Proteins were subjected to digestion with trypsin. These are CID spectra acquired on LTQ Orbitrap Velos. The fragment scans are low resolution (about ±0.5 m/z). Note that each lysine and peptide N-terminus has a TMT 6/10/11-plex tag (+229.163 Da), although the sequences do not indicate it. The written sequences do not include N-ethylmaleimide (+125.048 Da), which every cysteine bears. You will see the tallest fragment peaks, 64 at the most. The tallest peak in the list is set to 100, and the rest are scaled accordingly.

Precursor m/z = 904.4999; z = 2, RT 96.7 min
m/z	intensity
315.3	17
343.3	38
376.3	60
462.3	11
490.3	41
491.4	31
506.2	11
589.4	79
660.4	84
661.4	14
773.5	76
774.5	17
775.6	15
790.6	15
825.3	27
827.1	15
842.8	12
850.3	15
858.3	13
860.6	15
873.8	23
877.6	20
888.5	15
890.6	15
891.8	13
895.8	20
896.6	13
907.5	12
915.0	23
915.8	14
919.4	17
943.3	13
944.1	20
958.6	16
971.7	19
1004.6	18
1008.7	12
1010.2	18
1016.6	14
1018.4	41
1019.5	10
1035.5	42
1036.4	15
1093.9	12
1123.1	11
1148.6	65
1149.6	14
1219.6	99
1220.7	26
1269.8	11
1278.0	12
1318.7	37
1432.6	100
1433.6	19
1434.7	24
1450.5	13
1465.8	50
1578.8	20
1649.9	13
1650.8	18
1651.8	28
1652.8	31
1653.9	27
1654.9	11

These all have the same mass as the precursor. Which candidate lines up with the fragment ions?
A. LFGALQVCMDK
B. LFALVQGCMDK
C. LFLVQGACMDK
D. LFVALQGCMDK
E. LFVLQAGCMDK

LFVALQGCMDK, option D.

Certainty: very high
Identified fragments: b10 at 1432.6, y8 at 1219.6, b4 at 660.4, b3 at 589.4, b5 at 773.5, y7 at 1148.6, y1 at 376.3, y10 at 1465.8, y6 at 1035.5, b2 at 490.3, b1 at 343.3, y9 at 1318.7, y8 isotope at 1220.7, parent-18^2 at 895.8, b10 isotope at 1433.6, b5 isotope at 774.5, a1 at 315.3, b7 at 958.6, y6 isotope at 1036.4, y4 at 850.3, b4 isotope at 661.4, y7 isotope at 1149.6, y5 at 907.5, a2 at 462.3